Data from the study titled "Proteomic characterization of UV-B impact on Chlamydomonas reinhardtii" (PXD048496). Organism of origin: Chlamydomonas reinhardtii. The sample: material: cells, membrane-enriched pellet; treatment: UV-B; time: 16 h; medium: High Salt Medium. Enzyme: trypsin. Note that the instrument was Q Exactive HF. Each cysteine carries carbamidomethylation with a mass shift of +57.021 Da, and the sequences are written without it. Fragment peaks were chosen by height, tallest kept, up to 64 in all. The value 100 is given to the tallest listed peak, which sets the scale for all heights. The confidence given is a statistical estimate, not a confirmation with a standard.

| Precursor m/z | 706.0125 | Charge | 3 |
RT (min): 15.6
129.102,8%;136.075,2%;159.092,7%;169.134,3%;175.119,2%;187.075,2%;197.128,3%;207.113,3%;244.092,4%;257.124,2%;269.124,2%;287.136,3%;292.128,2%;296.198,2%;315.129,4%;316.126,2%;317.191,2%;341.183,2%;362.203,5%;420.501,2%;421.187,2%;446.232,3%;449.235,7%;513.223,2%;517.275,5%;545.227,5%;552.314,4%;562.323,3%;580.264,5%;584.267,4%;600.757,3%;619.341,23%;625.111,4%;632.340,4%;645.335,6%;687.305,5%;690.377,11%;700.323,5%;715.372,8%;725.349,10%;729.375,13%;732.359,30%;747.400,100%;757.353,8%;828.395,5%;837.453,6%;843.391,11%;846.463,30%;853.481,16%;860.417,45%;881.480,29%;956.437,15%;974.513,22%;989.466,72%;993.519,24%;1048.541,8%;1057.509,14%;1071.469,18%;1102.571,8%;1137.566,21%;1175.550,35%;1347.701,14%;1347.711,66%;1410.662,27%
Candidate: ADGAPTAASGSGAGAGAVGAGLSGGTK [99%]
Explained intensity: 31%; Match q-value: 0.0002; From protein: Ubiquitin thioesterase OTU (CHLRE_06g274700v5, A0A2K3DNK4); Organism: Chlamydomonas reinhardtii; Measured neutral mass: 2115.016 Da; Order taken from the database: A1-D2, P5-T6, A8-A13, G16-A17, G24-K27
Annotated peaks: 129.102 y1-H2O | 187.075 b2 | 244.092 b3 | 257.124 GAGA internal | 287.136 a4 | 315.129 b4 | 341.183 APTA internal | 362.203 y4 | 449.235 y5 | 513.223 b6 | 562.323 y6 | 584.267 b7 | 619.341 y7 | 690.377 y8 | 747.400 y9 | 846.463 y10 | 974.513 y12 | 1071.469 b14 | 1102.571 y14
Probable second peptide in the scan: AYWEQSQAEAAR (2+), giving 175.119 y1 | 317.191 y3 | 421.187 b3 | 446.232 y4 | 517.275 y5 | 645.335 y6 | 732.359 y7 | 860.417 y8 | 989.466 y9